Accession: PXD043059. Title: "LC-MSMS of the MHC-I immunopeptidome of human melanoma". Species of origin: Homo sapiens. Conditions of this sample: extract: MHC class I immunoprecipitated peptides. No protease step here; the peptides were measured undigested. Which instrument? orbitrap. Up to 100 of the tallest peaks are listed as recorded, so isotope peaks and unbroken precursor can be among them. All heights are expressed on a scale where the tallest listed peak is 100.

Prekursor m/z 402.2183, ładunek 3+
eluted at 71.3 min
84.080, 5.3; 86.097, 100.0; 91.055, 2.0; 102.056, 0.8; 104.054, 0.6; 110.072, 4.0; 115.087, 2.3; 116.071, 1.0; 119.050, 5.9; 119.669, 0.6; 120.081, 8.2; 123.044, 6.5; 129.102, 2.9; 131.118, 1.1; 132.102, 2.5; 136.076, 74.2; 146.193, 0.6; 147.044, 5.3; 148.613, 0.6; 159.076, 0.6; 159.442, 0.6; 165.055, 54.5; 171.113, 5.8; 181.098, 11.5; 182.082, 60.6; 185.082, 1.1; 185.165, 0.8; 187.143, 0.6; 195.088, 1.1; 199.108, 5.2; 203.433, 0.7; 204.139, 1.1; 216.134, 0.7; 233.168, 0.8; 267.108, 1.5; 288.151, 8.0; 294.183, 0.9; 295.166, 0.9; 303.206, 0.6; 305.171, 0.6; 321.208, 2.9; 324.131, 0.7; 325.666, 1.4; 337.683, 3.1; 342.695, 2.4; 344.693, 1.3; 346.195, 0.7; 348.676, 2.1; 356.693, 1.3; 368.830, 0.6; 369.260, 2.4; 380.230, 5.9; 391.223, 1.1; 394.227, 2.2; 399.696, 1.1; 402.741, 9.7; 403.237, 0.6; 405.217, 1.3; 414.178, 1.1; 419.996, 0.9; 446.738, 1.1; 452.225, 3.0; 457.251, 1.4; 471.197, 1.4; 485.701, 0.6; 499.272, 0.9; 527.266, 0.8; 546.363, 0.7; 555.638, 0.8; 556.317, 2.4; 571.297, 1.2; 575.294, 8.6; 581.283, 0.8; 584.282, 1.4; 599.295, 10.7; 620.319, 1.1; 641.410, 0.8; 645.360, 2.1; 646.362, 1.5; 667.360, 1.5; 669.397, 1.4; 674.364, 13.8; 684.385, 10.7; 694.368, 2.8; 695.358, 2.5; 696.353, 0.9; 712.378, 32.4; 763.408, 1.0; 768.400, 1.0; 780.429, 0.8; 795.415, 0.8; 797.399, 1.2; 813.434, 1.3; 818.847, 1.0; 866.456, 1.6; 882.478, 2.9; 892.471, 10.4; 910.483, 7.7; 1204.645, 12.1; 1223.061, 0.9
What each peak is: 182.08 (y1 +Y), 295.17 (y2 +L), 452.23 (b4), 599.30 (b5 +F), 712.38 (b6 +I), 356.69 (b6(2+)), 405.22 (b7(2+) +P), 910.48 (b8 +T), 305.17 (b3-18), 581.28 (b5-18), 694.37 (b6-18), 695.36 (b6-17), 892.47 (b8-18), 446.74 (b8-18(2+)), 571.30 (a5), 684.39 (a6), 1204.65 (prec), 171.11 (internal-PT-28), 181.10 (internal-PT-18), 195.09 (internal-GH), 199.11 (internal-PT), 267.11 (internal-HE), 324.13 (internal-GHE), 414.18 (internal-HEF), 471.20 (internal-GHEF), 84.08 (immonium K-17), 86.10 (immonium L/I), 102.06 (immonium E), 110.07 (immonium H), 120.08 (immonium F), 136.08 (immonium Y)
Proposed peptide: KGHEFIPTLY 0.99
Mods: none
Formula: C58H85N13O15
Matched intensity: 66%
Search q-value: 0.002
Neutral mass: 1203.633 Da
Order not fixed by the main ion series: K1-E4